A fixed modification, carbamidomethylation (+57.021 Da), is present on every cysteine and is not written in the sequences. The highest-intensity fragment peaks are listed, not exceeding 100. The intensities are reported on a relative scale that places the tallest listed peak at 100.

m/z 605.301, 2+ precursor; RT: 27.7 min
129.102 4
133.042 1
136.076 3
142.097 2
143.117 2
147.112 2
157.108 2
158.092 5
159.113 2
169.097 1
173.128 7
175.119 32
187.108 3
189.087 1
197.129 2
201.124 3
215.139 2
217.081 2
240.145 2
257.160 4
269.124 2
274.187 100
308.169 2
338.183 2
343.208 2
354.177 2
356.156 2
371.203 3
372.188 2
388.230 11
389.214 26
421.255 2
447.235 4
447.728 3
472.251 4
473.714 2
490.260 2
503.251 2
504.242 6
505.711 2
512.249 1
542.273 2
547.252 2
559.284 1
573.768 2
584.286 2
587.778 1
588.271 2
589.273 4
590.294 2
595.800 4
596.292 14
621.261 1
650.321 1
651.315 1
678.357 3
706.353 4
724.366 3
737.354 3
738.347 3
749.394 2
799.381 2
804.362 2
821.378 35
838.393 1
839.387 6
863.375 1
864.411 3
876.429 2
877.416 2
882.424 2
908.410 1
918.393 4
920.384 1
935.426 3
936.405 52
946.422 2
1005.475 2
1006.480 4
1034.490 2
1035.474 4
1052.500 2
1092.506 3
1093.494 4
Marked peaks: no assignments
Candidate peptides: unknown
Precursor neutral mass: 1208.587 Da

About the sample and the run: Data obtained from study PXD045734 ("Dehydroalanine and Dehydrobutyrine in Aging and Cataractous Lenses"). The specimen is from Homo sapiens. Experimental condition: material: lens fiber cells; extract: urea-insoluble fraction; lens region: inner nucleus. Enzyme used for proteolysis: trypsin. Instrument used: Q Exactive. Fragmentation used: HCD.